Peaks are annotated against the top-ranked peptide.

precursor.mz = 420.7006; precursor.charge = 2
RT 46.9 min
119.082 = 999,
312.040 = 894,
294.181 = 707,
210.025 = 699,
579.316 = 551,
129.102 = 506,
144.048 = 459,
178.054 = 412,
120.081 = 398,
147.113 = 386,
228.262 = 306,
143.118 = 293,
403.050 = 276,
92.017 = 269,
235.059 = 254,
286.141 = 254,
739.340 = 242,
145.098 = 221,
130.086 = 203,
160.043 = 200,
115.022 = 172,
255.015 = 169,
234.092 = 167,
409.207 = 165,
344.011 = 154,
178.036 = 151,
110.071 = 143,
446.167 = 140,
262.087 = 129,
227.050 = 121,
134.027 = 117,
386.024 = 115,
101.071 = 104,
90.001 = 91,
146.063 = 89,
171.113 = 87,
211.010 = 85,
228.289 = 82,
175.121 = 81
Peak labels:
- 147.113: y1 +K
- 294.181: y2 +F
- 409.207: y3 +D
- 579.316: y5 +GL
- 739.340: y6 +C[Carbamidomethyl]
- 262.087: b2 +TC[Carbamidomethyl]
- 129.102: y1-H2O
- 130.086: y1-NH3
- 234.092: a2
- 286.141: int(GLD)
- 120.081: Imm-F
Best candidate: TC[Carbamidomethyl]GLDFK
Reliability: very high
Modified residues: carbamidomethylation on C2
Molecular formula: C36H57N9O12S
Error: +2.3 ppm
Share of listed intensity explained: 34%
Bond coverage: 5 of 6
Residues the ladder does not order: G3-L4

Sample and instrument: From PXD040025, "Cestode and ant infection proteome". The sample analysed here came from Temnothorax nylanderi. Haemolymph in ammonium bicarbonate, reduced (DTT), alkylated (iodoacetamide), LysC/trypsin digested, C18 StageTip; nanoLC 50 cm C18, 90 min gradient, Orbitrap Exploris 480 Top20 DDA with HCD. Digestion: trypsin. Tandem mass spectra were obtained by HCD.